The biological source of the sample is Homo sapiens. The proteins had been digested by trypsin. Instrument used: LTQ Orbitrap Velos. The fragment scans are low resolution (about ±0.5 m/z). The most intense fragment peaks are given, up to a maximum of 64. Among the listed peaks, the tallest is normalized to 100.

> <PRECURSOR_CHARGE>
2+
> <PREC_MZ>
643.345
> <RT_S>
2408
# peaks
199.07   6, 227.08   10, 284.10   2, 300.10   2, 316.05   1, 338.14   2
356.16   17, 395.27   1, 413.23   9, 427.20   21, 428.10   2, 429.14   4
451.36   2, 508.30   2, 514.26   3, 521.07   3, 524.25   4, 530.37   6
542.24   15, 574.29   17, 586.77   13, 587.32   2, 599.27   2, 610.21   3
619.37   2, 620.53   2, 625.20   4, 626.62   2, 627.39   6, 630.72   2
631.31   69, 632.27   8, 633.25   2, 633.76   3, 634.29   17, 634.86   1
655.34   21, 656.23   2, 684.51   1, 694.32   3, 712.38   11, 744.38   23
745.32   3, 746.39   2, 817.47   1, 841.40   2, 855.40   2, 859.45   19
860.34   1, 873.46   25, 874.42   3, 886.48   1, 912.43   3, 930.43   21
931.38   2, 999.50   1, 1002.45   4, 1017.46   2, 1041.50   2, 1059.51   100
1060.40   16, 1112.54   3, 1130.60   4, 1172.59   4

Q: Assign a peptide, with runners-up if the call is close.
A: ILGEELGFASLH
Match confidence: 99%

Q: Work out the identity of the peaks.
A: 1059.51 y10; 631.31 y6; 873.46 y8; 744.38 y7; 655.34 b6; 427.20 y4; 930.43 b9; 859.45 b8; 634.29 prec-H2O^2+; 356.16 y3; 574.29 y5; 1060.40 y10 M+1; 542.24 b5; 586.77 y11^2+; 712.38 b7; 227.08 b2; 413.23 b4; 632.27 y6 M+1; 199.07 a2; 530.37 y10^2+; 627.39 a6; 1172.59 y11; 1002.45 y9; 1130.60 b11; 524.25 b5-H2O; 514.26 a5; 1112.54 b11-H2O; 874.42 y8 M+1; 912.43 b9-H2O; 694.32 b7-H2O; 745.32 y7 M+1; 931.38 b9 M+1; 656.23 b6 M+1; 1041.50 y10-H2O; 1017.46 b10; 428.10 y4 M+1; 841.40 b8-H2O; 860.34 b8 M+1; 999.50 b10-H2O

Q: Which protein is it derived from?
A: Apolipoprotein B-100 (APOB, P04114), residues 779 to 790.

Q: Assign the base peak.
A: m/z 1059.51, ion y10, the last 10 residues (GEELGFASLH), charge 1+.

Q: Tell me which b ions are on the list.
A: b2, b4, b5, b6, b7, b8, b9, b10 and b11.

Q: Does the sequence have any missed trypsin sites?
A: Zero.